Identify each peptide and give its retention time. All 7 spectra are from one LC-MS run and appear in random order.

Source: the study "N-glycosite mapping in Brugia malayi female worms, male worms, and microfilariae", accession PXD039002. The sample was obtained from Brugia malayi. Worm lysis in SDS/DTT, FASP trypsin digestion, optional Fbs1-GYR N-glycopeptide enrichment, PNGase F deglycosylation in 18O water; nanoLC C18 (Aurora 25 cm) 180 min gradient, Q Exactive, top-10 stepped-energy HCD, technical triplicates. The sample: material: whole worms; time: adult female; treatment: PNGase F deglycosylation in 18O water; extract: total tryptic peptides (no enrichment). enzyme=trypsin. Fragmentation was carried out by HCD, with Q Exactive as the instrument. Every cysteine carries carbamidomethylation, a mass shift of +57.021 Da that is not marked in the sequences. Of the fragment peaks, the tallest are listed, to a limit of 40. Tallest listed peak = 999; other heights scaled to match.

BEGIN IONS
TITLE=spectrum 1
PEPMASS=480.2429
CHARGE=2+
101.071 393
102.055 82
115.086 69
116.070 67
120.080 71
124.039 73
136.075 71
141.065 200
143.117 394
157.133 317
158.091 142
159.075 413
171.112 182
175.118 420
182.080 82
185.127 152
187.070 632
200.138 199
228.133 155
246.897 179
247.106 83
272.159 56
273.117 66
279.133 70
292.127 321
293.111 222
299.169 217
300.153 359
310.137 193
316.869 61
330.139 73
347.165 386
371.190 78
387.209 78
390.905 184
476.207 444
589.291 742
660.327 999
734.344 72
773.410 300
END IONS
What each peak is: 175.12 (y1 +R), 347.17 (y3 +GD), 476.21 (y4 +E), 589.29 (y5 +L), 660.33 (y6 +A), 773.41 (y7 +I), 387.21 (y7²⁺), 187.07 (b2 +GE), 300.15 (b3 +I), 371.19 (b4 +A), 158.09 (y1-NH3), 273.12 (y2-NH3), 330.14 (y3-NH3), 159.08 (a2), 272.16 (a3), 157.13 (int IA-CO), 185.13 (int IA), 102.06 (Imm-E)
Interpretation: GEIALEGDR
Confidence: firm
Recorded at 40.0 min

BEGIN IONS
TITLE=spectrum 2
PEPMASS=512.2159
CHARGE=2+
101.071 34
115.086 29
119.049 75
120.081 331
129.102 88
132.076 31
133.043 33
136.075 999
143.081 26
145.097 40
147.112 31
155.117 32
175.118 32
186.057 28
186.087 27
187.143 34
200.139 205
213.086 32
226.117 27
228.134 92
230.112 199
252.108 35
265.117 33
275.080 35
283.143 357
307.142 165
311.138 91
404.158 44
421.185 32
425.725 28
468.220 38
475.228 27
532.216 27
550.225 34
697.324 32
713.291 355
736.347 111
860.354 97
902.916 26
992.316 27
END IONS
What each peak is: 147.11 (y1 +K), 307.14 (y2 +C), 421.19 (y3 +N), 550.23 (y4 +E), 713.29 (y5 +Y), 860.35 (y6 +F), 311.14 (b2 +YF), 129.10 (y1-H2O), 404.16 (y3-NH3), 532.22 (y4-H2O), 283.14 (a2), 275.08 (int NC), 120.08 (Imm-F), 133.04 (Imm-C(cam)), 136.08 (Imm-Y)
Interpretation: YFYENCK
Confidence: firm
Recorded at 38.2 min

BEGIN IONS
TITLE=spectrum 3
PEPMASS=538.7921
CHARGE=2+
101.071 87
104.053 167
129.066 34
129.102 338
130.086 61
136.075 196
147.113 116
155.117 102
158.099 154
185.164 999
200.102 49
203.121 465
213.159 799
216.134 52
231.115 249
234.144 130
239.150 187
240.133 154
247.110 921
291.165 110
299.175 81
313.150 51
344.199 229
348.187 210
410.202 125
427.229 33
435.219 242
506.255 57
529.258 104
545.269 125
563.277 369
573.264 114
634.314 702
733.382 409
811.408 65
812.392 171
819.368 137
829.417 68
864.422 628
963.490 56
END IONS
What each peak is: 147.11 (y1 +K), 234.14 (y2 +S), 291.17 (y3 +G), 348.19 (y4 +G), 435.22 (y5 +S), 506.26 (y6 +A), 563.28 (y7 +G), 634.31 (y8 +A), 733.38 (y9 +V), 864.42 (y10 +M), 963.49 (y11 +V), 213.16 (b2 +IV), 344.20 (b3 +M), 129.10 (y1-H2O), 130.09 (y1-NH3), 216.13 (y2-H2O), 545.27 (y7-H2O), 185.16 (a2), 101.07 (int AG-CO), 129.07 (int AG), 200.10 (int AGA), 203.12 (int VM-CO), 231.12 (int VM), 104.05 (Imm-M)
Interpretation: IVMVAGASGGSK
Confidence: firm
Recorded at 37.5 min

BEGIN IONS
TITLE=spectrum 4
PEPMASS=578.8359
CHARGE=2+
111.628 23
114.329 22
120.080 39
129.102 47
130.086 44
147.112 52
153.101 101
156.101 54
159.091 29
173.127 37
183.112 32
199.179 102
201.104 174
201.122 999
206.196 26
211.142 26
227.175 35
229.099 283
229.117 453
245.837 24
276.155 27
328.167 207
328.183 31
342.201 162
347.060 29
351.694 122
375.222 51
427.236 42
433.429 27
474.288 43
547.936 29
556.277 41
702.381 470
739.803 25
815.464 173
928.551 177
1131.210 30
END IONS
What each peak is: 147.11 (y1 +K), 276.16 (y2 +E), 375.22 (y3 +V), 474.29 (y4 +V), 702.38 (y6 +PM), 351.69 (y6²⁺), 815.46 (y7 +L), 928.55 (y8 +I), 229.12 (b2 +DI), 342.20 (b3 +I), 129.10 (y1-H2O), 130.09 (y1-NH3), 201.12 (a2), 199.18 (int II-CO), 201.10 (int PM-CO), 211.14 (int LP), 227.18 (int II), 229.10 (int PM), 328.17 (int PMV), 328.18 (int VVE), 427.24 (int PMVV), 556.28 (int PMVVE)
Interpretation: DIILPMVVEK
Confidence: firm
Recorded at 90.8 min

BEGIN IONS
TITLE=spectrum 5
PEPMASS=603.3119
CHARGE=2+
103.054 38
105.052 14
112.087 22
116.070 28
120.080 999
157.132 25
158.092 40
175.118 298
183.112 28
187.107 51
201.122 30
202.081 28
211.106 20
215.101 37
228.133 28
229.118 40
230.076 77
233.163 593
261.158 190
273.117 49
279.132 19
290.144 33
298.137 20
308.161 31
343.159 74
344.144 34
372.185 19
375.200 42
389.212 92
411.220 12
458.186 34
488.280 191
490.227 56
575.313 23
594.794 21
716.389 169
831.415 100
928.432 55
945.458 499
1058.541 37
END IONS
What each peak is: 175.12 (y1 +R), 290.14 (y2 +D), 389.21 (y3 +V), 488.28 (y4 +V), 716.39 (y6 +ID), 831.42 (y7 +D), 945.46 (y8 +N), 1058.54 (y9 +L), 261.16 (b2 +FL), 375.20 (b3 +N), 490.23 (b4 +D), 158.09 (y1-NH3), 273.12 (y2-NH3), 372.19 (y3-NH3), 928.43 (y8-NH3), 233.16 (a2), 594.79 (parent-NH3²⁺), 187.11 (int DV-CO), 201.12 (int DI-CO), 202.08 (int ND-CO), 215.10 (int DV), 228.13 (int LN), 229.12 (int DI), 230.08 (int ND), 343.16 (int LND), 344.14 (int DID), 458.19 (int NDID), 112.09 (Imm-R-NH3), 120.08 (Imm-F)
Interpretation: FLNDIDVVDR
Confidence: firm
Recorded at 73.1 min

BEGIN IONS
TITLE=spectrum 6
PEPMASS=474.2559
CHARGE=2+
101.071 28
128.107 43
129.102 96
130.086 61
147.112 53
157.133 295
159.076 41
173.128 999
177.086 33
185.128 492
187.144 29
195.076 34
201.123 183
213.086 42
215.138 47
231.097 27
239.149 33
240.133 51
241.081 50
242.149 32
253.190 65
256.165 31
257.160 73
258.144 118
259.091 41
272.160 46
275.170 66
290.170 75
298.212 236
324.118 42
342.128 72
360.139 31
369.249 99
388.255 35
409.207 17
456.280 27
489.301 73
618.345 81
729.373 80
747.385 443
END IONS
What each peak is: 147.11 (y1 +K), 275.17 (y2 +Q), 388.26 (y3 +L), 489.30 (y4 +T), 618.35 (y5 +E), 747.39 (y6 +E), 201.12 (b2 +SL), 129.10 (y1-H2O), 130.09 (y1-NH3), 257.16 (y2-H2O), 258.14 (y2-NH3), 729.37 (y6-H2O), 173.13 (a2), 187.14 (int TL-CO), 213.09 (int ET-H2O), 215.14 (int TL), 231.10 (int ET), 241.08 (int EE-H2O), 242.15 (int LQ), 259.09 (int EE), 342.13 (int EET-H2O), 360.14 (int EET), 101.07 (Imm-Q)
Interpretation: SLEETLQK
Confidence: firm
Recorded at 39.0 min

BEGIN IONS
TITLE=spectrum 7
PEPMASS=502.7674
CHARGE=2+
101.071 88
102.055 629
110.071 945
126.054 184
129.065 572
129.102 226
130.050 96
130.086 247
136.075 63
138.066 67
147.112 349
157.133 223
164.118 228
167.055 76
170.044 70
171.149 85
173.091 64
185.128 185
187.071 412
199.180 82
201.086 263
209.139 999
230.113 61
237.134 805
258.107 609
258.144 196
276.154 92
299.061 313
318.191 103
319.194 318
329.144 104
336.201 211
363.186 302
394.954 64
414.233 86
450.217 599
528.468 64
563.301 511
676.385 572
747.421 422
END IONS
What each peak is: 147.11 (y1 +K), 276.15 (y2 +E), 363.19 (y3 +S), 450.22 (y4 +S), 563.30 (y5 +L), 676.39 (y6 +L), 747.42 (y7 +A), 129.07 (b2 +AG), 258.11 (b3 +E), 329.14 (b4 +A), 129.10 (y1-H2O), 130.09 (y1-NH3), 258.14 (y2-H2O), 101.07 (a2), 230.11 (a3), 157.13 (int AL-CO), 173.09 (int EA-CO), 185.13 (int AL), 187.07 (int GE), 201.09 (int EA), 102.06 (Imm-E)
Interpretation: AGEALLSSEK
Confidence: firm
Recorded at 38.3 min